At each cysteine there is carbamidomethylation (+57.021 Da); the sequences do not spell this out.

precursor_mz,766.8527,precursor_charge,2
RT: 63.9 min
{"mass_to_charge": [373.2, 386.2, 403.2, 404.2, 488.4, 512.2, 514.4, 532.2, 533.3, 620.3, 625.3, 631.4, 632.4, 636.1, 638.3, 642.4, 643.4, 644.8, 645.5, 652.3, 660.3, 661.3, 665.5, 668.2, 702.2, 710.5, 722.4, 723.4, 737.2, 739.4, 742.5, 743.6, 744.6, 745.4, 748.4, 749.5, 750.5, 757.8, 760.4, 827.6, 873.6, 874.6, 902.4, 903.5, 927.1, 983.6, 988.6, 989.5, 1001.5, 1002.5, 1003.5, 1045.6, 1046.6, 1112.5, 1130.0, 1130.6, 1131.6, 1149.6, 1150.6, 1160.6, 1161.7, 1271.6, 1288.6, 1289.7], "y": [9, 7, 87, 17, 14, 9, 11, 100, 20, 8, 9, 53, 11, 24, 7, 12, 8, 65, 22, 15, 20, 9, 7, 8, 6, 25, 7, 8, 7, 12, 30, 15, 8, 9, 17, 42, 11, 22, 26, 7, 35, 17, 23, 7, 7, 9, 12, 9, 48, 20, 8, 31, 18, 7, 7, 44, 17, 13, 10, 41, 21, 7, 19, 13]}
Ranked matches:
  LMQDGDIEVEPMR (almost certain)
Modifications: none
Monoisotopic mass: 1531.7011 Da
Error: -6.7 ppm
Explained intensity: 72%
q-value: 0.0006
Source protein: DUF507 domain-containing protein (MXAN_2634, Q1D920)
Position in protein: 19-31
Protein's organism: Myxococcus xanthus
Specificity: one end was not made by the enzyme
Assigned peaks:
| m/z | ion |
|---|---|
| 403.2 | y(3) +PMR |
| 532.2 | y(4) +E |
| 631.4 | y(5) +V |
| 760.4 | y(6) +E |
| 873.6 | y(7) +I |
| 988.6 | y(8) +D |
| 1045.6 | y(9) +G |
| 1160.6 | y(10) +D |
| 1288.6 | y(11) +Q |
| 644.8 | y(11)++ |
| 710.5 | y(12)++ +M |
| 373.2 | b(3) +LMQ |
| 488.4 | b(4) +D |
| 660.3 | b(6) +GD |
| 902.4 | b(8) +IE |
| 1001.5 | b(9) +V |
| 1130.6 | b(10) +E |
| 386.2 | y(3)-NH3 |
| 1271.6 | y(11)-NH3 |
| 642.4 | b(6)-H2O |
| 1112.5 | b(10)-H2O |
| 745.4 | a(7) |
| 757.8 | p-H2O++ |
| 404.2 | y(3) isotope |
| 533.3 | y(4) isotope |
| 632.4 | y(5) isotope |
| 661.3 | b(6) isotope |
| 874.6 | y(7) isotope |
| 903.5 | b(8) isotope |
| 989.5 | y(8) isotope |
| 1002.5 | b(9) isotope |
| 1046.6 | y(9) isotope |
| 1131.6 | b(10) isotope |
| 1161.7 | y(10) isotope |
| 1289.7 | y(11) isotope |

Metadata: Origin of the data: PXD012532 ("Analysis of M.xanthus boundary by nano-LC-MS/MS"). Organism of origin: Myxococcus xanthus DK 1622. Experimental condition: strain: DK1622; material: colony cells from interaction zone; medium: CTT agar (1.5%); pairing: wild type with wild type (non-boundary); genotype: wild type. Proteolytic enzyme: trypsin. For these measurements the instrument was LTQ Orbitrap Velos and fragmentation was done by CID. Low-resolution MS/MS; allow 0.5 m/z on fragment masses.